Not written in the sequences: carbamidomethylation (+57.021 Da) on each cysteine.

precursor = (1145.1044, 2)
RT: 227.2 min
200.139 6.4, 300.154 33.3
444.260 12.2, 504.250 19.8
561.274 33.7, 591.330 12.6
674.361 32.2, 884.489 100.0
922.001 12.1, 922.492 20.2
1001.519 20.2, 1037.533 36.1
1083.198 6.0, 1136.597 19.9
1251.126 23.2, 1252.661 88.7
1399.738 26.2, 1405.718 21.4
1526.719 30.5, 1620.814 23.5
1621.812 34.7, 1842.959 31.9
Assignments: y4+ at 504.250; y5+ +G at 561.274; y6+ +L at 674.361; y8+ +PI at 884.489; y12+ at 1252.661; y13+ +F at 1399.738; y17+ at 1842.959; y17++ at 922.001; b3+ +EAV at 300.154; b9+ at 1037.533; b13+ at 1405.718; precursor-NH3++ at 1136.597; internal AK at 200.139; internal PFAK at 444.260; internal PFAKF at 591.330
Peptide: EAVFPFAKFPGVDPILGPEMK
Conf.: 0.90
Formula: C110H165N23O28S; Theoretical neutral mass: 2288.1915 Da; Precursor mass error: +1.2 ppm; Cleavages seen: 8 of 20; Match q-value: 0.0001; Neutral mass: 2288.194 Da; Residues whose order the peaks leave open: E1-V3, P5-K8, P10-D13, P14-I15, P18-K21

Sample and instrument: The material is from Pseudomonas putida KT2440. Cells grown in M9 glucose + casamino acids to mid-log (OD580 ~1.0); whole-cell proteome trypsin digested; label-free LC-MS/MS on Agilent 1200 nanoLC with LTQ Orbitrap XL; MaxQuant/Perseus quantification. Sample details: strain: PaW85 (KT2440 isogenic); material: whole cells; genotype: rluA deletion; medium: M9 glucose + casamino acids; time: mid-log phase. Peptides were produced with trypsin as the protease. The spectra were recorded on LTQ Orbitrap XL.